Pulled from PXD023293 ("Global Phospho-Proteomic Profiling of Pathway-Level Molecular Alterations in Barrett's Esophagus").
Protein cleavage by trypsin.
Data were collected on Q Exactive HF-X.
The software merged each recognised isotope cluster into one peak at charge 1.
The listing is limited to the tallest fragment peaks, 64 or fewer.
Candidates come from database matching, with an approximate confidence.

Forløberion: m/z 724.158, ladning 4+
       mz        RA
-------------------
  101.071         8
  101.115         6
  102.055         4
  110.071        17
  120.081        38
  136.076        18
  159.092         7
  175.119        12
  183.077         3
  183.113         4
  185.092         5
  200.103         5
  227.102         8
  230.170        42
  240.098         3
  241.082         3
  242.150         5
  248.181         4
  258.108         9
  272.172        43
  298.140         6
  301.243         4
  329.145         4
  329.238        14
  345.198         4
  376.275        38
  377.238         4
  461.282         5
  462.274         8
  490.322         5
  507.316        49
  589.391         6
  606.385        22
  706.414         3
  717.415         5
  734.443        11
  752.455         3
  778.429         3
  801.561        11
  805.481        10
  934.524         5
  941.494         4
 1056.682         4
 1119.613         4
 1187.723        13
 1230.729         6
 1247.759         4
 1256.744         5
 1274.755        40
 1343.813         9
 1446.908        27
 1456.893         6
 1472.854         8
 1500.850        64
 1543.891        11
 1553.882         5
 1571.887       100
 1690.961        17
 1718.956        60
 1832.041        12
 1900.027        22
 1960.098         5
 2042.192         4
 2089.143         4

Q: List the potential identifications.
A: [TMT6plex]-TLK[TMT6plex]PGTMSPEAFLQEAQVMK[TMT6plex]
Probability: 99%

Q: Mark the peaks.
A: 1571.89 b11, 1500.85 b10, 1718.96 b12, 507.32 y2, 230.17 cleaved tag, 1274.76 b8, 376.28 y1, 120.08 immonium F, 606.39 y3, 1690.96 a12, 1187.72 b7, 1832.04 b13, 734.44 y4, 801.56 b3, 1543.89 a11, 805.48 y5, 258.11 int QE, 227.10 int PE, 1472.85 a10, 101.07 immonium Q, 298.14 int PEA, 717.42 y4-NH3, 242.15 int LQ, 934.52 y6, 200.10 int AQ, 185.09 int SP, 1553.88 b11-H2O, 1256.74 b8-H2O, 1960.10 b14, 102.06 immonium E, 1056.68 b6, 2089.14 b15, 329.15 int QEA, 240.10 int QE-H2O

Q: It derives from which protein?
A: Proto-oncogene tyrosine-protein kinase Src (SRC, P12931), residues 299 to 318.